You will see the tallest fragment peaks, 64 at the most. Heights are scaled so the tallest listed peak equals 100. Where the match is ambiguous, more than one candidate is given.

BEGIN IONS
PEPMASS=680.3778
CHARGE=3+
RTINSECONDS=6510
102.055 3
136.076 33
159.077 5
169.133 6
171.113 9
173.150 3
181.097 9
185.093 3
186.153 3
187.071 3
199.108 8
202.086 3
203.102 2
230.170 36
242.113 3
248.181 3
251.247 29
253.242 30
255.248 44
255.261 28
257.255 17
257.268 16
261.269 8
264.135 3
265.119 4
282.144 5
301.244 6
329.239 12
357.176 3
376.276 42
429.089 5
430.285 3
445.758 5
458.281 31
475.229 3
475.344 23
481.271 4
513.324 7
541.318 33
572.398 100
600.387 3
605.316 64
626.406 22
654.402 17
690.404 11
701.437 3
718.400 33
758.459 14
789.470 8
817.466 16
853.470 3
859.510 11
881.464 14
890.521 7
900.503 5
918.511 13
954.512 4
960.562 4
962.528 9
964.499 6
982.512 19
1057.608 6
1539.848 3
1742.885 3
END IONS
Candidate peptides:
1) (tmt)-VEM(ox)IYTPTTGEPVK(tmt) - 0.99
Calculated mass: 2038.1062 Da | Bonds covered: 13 of 13 | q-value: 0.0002 | Protein: Isocitrate dehydrogenase [NADP] (A0A3Q2C9H4) | Species: Cyprinodon variegatus | Measured neutral mass: 2038.112 Da
Identified fragments: 376.276 -> y1, 475.344 -> y2, 572.398 -> y3, 701.437 -> y4, 758.459 -> y5, 859.510 -> y6, 960.562 -> y7, 1057.608 -> y8, 329.239 -> b1, 458.281 -> b2, 605.316 -> b3, 718.400 -> b4, 881.464 -> b5, 982.512 -> b6, 541.318 -> b3-CH4SO, 654.402 -> b4-CH4SO, 817.466 -> b5-CH4SO, 918.511 -> b6-CH4SO, 964.499 -> b6-H2O, 301.244 -> a1, 430.285 -> a2, 690.404 -> a4, 853.470 -> a5, 954.512 -> a6, 159.077 -> internal TG, 171.113 -> internal TP-CO, 181.097 -> internal TP-H2O, 185.093 -> internal TT-H2O, 187.071 -> internal GE, 199.108 -> internal TP, 203.102 -> internal TT, 265.119 -> internal YT, 357.176 -> internal PTTG, 102.055 -> imm(E), 136.076 -> imm(Y), 230.170 -> tag ion

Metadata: Sample organism: Cyprinodon variegatus. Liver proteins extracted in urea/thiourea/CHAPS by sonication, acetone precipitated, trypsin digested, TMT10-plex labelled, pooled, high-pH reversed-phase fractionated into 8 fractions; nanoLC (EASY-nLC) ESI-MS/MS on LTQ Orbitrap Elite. Proteins were digested with trypsin. The instrument was LTQ Orbitrap Elite.